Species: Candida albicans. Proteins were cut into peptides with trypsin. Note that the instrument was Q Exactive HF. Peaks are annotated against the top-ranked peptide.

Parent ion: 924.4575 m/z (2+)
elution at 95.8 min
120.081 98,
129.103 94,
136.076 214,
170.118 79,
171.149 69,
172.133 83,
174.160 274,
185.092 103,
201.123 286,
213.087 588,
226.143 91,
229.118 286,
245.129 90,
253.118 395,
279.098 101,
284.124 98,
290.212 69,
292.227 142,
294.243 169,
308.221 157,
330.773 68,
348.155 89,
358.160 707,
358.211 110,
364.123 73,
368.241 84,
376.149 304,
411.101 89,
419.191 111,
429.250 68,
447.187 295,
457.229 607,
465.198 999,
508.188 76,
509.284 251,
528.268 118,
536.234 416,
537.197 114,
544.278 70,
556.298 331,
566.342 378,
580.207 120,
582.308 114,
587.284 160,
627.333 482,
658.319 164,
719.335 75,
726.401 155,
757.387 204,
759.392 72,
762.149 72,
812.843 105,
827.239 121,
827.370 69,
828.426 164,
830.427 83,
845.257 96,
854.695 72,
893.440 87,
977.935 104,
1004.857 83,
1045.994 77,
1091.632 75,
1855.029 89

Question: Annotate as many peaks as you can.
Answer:
y4: 465.20
b3: 358.16
b4: 457.23
int DP: 213.09
b6: 627.33
y5: 536.23
y2: 253.12
b5: 556.30
int PDY: 376.15
y4-H2O: 447.19
a2: 201.12
b2: 229.12
imm. Y: 136.08
b7: 726.40
int PFI: 358.21
int DP-CO: 185.09
int DY: 279.10
imm. F: 120.08
int APD: 284.12
int PF: 245.13
y8: 893.44
int PFIA: 429.25

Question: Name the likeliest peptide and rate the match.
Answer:
1. DIEVVAVNDPFIAPDYA	0.99